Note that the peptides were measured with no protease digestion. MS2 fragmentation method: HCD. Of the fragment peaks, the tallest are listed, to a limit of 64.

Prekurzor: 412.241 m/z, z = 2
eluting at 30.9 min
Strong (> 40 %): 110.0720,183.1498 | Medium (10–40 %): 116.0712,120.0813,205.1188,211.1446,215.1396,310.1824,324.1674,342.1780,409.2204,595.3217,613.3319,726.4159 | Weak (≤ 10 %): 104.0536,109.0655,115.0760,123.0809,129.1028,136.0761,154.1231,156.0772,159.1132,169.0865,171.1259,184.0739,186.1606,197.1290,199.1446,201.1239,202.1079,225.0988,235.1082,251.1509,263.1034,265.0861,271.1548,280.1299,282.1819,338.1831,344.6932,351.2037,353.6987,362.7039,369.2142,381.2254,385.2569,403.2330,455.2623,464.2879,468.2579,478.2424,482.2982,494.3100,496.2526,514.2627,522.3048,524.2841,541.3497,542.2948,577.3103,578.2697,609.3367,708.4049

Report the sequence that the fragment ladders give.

At charge 2+, a precursor m/z of 412.241 gives a neutral mass of 822.467 Da.

y ladder, read from the C-terminal end, beginning with water plus a proton (19.018):
y2 205.1188: +186.1010 = perhaps S + V (order unknown)
y3 342.1780: +137.0592 = H
y4 455.2623: +113.0843 = L/I
y5 542.2948: +87.0325 = S
y6 613.3319: +71.0371 = A
y7 726.4159: +113.0840 = L/I
From the end of the y ladder to the whole peptide (MH+): 97.06 = P

b ladder (N-terminus first), start = proton (1.007):
b2 211.1446: +210.1373 = perhaps L/I + P (order unknown)
b3 282.1819: +71.0373 = A
b4 369.2142: +87.0323 = S
b5 482.2982: +113.0840 = L/I
Subtract the last b ion from the whole peptide (MH+, less water): 323.17 = an unresolved gap

Combined: PLASLH<gap 186.1010>. These steps give only the mass of each gap. L stands for leucine or isoleucine, which have the same mass.

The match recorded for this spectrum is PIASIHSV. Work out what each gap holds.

186.1010 = SV (calculated 186.100)
Total: 822.460 Da calculated, 822.467 Da from the precursor.

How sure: 99%
Annotation: 110.0720: imm H, 183.1498: a2, 201.1239: internal SI, 205.1188: y2, 211.1446: b2, 225.0988: internal HS, 251.1509: internal IH, 282.1819: b3, 310.1824: b6²⁺, 324.1674: y3-H2O, 338.1831: internal SIH, 342.1780: y3, 344.6932: b7-H2O²⁺, 351.2037: b4-H2O, 353.6987: b7²⁺, 369.2142: b4, 403.2330: prec-H2O²⁺, 409.2204: internal ASIH, 455.2623: y4, 464.2879: b5-H2O, 482.2982: b5, 524.2841: y5-H2O, 542.2948: y5, 595.3217: y6-H2O, 613.3319: y6, 708.4049: y7-H2O, 726.4159: y7